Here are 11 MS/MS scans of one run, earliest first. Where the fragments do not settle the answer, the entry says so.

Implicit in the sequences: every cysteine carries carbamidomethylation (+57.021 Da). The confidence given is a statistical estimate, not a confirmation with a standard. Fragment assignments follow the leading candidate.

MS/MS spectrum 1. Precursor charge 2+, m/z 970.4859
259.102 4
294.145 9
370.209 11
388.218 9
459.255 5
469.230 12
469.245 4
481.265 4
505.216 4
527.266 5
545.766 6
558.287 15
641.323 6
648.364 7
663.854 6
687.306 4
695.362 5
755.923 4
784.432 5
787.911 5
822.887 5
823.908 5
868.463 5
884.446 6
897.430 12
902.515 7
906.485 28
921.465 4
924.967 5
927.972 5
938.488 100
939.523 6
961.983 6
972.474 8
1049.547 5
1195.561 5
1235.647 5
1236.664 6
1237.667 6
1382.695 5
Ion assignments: 558.287: b7, 641.323: b8-CH4SO, 687.306: b8-H2O, 897.430: b17++, 938.488: parent-CH4SO++, 1049.547: y8, 1235.647: y10
Proposed peptide: SGTGIAAM(+15.99)SVM(+31.99)RPELIMK [speculative] or SGTGIAAMSVM(+31.99)RPELIM(+15.99)K [speculative] or SGTGIAAM(+31.99)SVMRPELIM(+15.99)K [speculative]
The site of the modification is ambiguous.

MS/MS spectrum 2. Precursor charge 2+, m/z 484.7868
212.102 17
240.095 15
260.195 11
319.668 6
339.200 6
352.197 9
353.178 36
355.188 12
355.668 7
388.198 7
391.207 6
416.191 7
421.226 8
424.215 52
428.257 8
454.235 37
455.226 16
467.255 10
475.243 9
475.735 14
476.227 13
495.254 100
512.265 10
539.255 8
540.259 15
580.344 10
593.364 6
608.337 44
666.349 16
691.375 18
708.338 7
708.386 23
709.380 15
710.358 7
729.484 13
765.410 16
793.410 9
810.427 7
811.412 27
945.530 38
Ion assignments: 212.102: a2, 240.095: b2, 260.195: y2, 353.178: b3, 424.215: b4, 467.255: a5, 495.254: b5, 580.344: a6, 608.337: b6, 691.375: b7-H2O, 709.380: b7, 729.484: y7
Proposed peptide: QE(-18.01)LAALTLK [speculative] or QELAALT(-18.01)LK [speculative]
The site of the modification is ambiguous.

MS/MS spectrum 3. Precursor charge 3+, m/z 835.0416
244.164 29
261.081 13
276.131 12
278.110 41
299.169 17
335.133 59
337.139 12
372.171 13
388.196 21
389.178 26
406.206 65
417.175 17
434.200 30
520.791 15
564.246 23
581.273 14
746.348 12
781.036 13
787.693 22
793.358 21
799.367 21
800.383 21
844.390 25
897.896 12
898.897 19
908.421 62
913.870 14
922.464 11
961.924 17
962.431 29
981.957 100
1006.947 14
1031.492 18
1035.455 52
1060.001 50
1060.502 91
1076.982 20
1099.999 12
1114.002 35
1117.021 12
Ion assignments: no assignments
Proposed peptide: no reliable match

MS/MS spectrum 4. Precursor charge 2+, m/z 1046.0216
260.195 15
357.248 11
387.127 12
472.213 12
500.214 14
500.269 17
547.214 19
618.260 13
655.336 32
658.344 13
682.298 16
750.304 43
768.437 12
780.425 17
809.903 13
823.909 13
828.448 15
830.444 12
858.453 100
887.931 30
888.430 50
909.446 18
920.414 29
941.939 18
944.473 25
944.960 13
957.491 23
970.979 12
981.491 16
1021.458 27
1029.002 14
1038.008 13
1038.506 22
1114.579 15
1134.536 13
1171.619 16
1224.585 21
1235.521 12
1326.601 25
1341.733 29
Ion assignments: 500.269: b4, 658.344: b6, 750.304: y7, 828.448: b8, 887.931: b17++, 888.430: b17++ iso1, 920.414: y9, 944.473: b18++, 957.491: b9, 970.979: b19-H2O++, 1021.458: y10, 1134.536: y11, 1171.619: b11, 1341.733: b13
Proposed peptide: IKEEGTGIELTGIGSCEIAN [good]
Calculated monoisotopic mass: 2090.0202 Da | Backbone bonds with an ion: 9 of 19 | Cleavage: one end was not made by the enzyme | Residues whose order the peaks leave open: I1-E4, G5-T6, G7-I8, G12-I13, G14-E17, A19-N20

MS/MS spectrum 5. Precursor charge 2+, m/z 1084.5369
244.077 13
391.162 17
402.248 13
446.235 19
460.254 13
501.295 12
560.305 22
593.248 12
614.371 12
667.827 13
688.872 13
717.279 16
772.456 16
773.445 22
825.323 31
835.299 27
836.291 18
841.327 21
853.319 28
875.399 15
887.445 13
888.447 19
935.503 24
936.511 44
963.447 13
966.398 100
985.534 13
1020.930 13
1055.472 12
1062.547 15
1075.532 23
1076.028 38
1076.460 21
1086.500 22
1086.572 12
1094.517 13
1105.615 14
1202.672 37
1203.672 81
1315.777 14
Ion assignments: 244.077: a2, 772.456: y7, 825.323: a7, 835.299: b7-H2O, 836.291: b7-NH3, 853.319: b7, 935.503: y8, 966.398: b8, 1075.532: parent-H2O++, 1076.028: parent-NH3++, 1105.615: y10, 1202.672: y11, 1315.777: y12
Proposed peptide: CQ(-17.03)EEVSHIPAVYPGAFRPK [speculative]

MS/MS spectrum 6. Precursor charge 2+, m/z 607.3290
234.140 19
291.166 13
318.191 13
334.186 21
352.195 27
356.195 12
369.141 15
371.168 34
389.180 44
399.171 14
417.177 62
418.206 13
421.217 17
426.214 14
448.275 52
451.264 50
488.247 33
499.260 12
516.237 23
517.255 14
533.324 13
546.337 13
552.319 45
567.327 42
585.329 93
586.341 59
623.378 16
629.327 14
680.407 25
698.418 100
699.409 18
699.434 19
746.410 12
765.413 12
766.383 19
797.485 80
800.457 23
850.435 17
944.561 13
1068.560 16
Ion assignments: 234.140: y2, 334.186: int(LHT-H2O), 352.195: int(LHT), 389.180: a4, 399.171: b4-H2O, 417.177: b4, 448.275: y4, 451.264: int(VLHT), 488.247: a5, 516.237: b5, 567.327: y5-H2O, 585.329: y5, 629.327: b6, 680.407: y6-H2O, 698.418: y6, 766.383: b7, 797.485: y7, 944.561: y8
Proposed peptide: (-18.01)-EASFVLHTISK [fair]

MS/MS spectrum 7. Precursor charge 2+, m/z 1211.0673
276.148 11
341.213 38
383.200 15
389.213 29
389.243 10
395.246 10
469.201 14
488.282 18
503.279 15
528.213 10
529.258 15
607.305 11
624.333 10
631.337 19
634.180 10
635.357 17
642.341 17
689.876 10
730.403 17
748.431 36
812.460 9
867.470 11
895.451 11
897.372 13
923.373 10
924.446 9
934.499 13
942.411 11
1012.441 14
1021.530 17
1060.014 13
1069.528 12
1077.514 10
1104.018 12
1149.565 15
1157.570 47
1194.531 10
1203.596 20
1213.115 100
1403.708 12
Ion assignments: 389.243: y3, 503.279: y4, 631.337: y5, 730.403: y6, 812.460: y7-NH3
Proposed peptide: AQEACGP(+15.99)LEM(+15.99)DSALSVVQNLEK [speculative]

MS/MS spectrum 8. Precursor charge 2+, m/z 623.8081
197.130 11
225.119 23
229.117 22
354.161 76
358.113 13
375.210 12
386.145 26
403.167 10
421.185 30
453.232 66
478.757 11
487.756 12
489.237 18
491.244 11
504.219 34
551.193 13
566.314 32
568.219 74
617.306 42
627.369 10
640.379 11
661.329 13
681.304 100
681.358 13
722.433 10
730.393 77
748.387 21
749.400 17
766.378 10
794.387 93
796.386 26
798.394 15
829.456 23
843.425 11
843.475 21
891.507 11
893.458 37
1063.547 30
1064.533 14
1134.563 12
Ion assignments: 197.130: a2, 229.117: int(EV), 354.161: b3, 421.185: y3, 453.232: b4, 504.219: y4-CH4SO, 551.193: y4-NH3, 566.314: b5, 568.219: y4, 617.306: y5-CH4SO, 681.304: y5, 730.393: y6-CH4SO, 794.387: y6, 829.456: y7-CH4SO, 893.458: y7
Proposed peptide: E(-18.01)LEVLLM(+15.99)CNK [tentative] or ELE(-18.01)VLLM(+15.99)CNK [tentative]
The site of the modification is ambiguous.

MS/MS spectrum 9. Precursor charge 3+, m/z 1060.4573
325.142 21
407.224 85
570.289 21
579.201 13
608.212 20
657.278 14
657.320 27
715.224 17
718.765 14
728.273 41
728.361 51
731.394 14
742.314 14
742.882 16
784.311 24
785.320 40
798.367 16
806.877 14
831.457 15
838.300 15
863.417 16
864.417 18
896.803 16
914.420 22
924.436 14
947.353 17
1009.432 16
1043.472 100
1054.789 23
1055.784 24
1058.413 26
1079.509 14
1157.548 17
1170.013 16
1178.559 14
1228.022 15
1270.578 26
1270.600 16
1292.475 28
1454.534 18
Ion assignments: 407.224: y3, 570.289: y4, 657.320: y5, 715.224: b7, 728.361: y6, 798.367: y15-NH3++, 806.877: y15++, 863.417: y16++, 914.420: y8, 1043.472: y9, 1054.789: parent-NH3+++, 1270.600: y12, 1454.534: b13
Proposed peptide: GCGGGYM(+31.99)TEAFQYIIDNGGIEADASYPYK [speculative]

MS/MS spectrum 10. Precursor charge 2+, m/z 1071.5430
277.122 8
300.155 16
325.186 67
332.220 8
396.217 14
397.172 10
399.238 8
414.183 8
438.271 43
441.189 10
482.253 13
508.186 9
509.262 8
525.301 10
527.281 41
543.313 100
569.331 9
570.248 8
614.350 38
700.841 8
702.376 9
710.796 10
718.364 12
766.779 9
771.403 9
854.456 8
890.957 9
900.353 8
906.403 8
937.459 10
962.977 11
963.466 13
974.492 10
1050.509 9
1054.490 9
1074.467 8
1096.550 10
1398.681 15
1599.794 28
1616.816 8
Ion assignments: 325.186: int(PNI), 332.220: y3, 438.271: int(PNIL), 509.262: b5-H2O, 525.301: y5-H2O, 527.281: b5, 543.313: y5, 614.350: y6, 974.492: y9, 1050.509: b11-NH3, 1599.794: b16
Proposed peptide: ALNVEPDGTGLTCSLAPNILS [good]
Calculated monoisotopic mass: 2141.0674 Da | Backbone bonds with an ion: 5 of 20 | Cleavage: one end was not made by the enzyme | Residues whose order the peaks leave open: A1-E5, P6-T12, C13-L15, P17-N18, I19-S21

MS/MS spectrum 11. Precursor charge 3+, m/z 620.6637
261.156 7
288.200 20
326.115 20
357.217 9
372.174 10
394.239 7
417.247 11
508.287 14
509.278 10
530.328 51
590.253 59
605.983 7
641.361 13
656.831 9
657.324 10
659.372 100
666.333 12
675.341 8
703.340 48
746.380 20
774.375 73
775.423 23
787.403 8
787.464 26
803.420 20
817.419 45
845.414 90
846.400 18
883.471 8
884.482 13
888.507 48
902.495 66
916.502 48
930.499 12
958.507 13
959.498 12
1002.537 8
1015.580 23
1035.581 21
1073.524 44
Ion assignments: 288.200: y2, 372.174: int(EEL), 394.239: y6++, 417.247: y3, 508.287: y8++, 530.328: y4, 590.253: b4, 641.361: y5-H2O, 656.831: b11-H2O++, 657.324: b11-NH3++, 659.372: y5, 675.341: a5, 703.340: b5, 746.380: a6, 774.375: b6, 787.464: y6, 817.419: a7, 845.414: b7, 884.482: y7-H2O, 902.495: y7, 930.499: parent++, 958.507: b8, 1015.580: y8, 1073.524: b9
Proposed peptide: (+27.99)-FREELAALDKEIEIR [fair]

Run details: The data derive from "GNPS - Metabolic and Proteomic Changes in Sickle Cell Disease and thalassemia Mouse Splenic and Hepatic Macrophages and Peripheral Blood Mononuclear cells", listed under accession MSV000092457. In terms of species, the sample is from Mus musculus. The study asks how macrophage metabolism and proteome are reprogrammed in two mouse models of beta-globin disorders: Berkeley sickle cell mice (Berk-ss) and beta-thalassemia mice (Hbbth3/+). Both are compared with background C57BL6/J mice. Spleen macrophages, liver macrophages and peripheral blood mononuclear cells were profiled by metabolomics and proteomics. Sample details: material: spleen macrophages; health: beta-thalassemia; genotype: Hbbth3/+ (heterozygous beta1/beta2 globin deletion). Proteins were proteolysed with trypsin. Mass spectrometer used: timsTOF Pro 2.